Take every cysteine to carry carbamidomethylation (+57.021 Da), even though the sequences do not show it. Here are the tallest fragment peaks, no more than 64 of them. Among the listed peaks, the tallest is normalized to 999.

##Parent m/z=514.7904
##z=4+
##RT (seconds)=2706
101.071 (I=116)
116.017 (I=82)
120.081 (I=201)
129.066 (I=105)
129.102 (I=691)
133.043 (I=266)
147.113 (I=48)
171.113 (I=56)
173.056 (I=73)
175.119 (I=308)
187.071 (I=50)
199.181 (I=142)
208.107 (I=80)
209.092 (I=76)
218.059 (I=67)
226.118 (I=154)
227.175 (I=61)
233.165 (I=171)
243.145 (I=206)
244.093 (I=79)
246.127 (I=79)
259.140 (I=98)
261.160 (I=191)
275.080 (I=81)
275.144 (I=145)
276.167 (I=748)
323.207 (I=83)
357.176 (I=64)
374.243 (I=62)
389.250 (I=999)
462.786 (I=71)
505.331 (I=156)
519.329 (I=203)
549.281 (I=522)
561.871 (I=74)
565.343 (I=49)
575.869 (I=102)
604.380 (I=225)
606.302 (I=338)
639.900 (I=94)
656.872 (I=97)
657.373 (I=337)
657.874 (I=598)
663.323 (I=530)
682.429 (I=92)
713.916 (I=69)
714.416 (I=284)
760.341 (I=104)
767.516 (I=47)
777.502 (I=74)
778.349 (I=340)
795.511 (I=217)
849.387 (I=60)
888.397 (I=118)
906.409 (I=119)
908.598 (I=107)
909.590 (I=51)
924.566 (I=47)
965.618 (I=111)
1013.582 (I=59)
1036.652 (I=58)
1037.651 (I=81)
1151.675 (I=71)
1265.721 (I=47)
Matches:
1) KNPPKVLFLLGADGGCITR, probability 0.99
Formula: C92H154N26O25S
Monoisotopic mass: 2055.1299 Da
Matched intensity: 69%
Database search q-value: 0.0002
From protein: NADH-ubiquinone oxidoreductase 75 kDa subunit, mitochondrial (NDUFS1, P28331)
Residues: 539-557
Peaks accounted for: int. GA-CO at 101.071; immonium F at 120.081; int. GA at 129.066; immonium C(cam) at 133.043; int. LG at 171.113; int. DG at 173.056; y1 at 175.119; int. AD at 187.071; int. LL-CO at 199.181; int. GC at 218.059; b2-NH3 at 226.118; int. LL at 227.175; int. LF-CO at 233.165; b2 at 243.145; int. GAD at 244.093; y2-NH3 at 259.140; int. LF at 261.160; int. GGC at 275.080; y4++ at 275.144; y2 at 276.167; int. PPK at 323.207; int. LGAD at 357.176; int. LFL at 374.243; y3 at 389.250; b8++ at 462.786; b9++ at 519.329; y4 at 549.281; b5 at 565.343; b10++ at 575.869; b11++ at 604.380; y5 at 606.302; b12++ at 639.900; y6 at 663.323; int. PPKVLF at 682.429; y7-H2O at 760.341; b7 at 777.502; y7 at 778.349; y8 at 849.387; y9-H2O at 888.397; y9 at 906.409; b8 at 924.566; b9 at 1037.651

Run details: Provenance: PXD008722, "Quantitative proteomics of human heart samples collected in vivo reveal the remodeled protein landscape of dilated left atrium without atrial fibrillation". Material from Homo sapiens was analysed. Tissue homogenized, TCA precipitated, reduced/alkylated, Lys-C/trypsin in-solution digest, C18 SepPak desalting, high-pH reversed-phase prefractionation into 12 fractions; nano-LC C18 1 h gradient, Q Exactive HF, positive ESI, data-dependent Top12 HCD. Experimental condition: material: right atrium biopsy; clinical group: mitral valve regurgitation; fraction: 7. Protein digestion was performed with trypsin. Fragmented using HCD.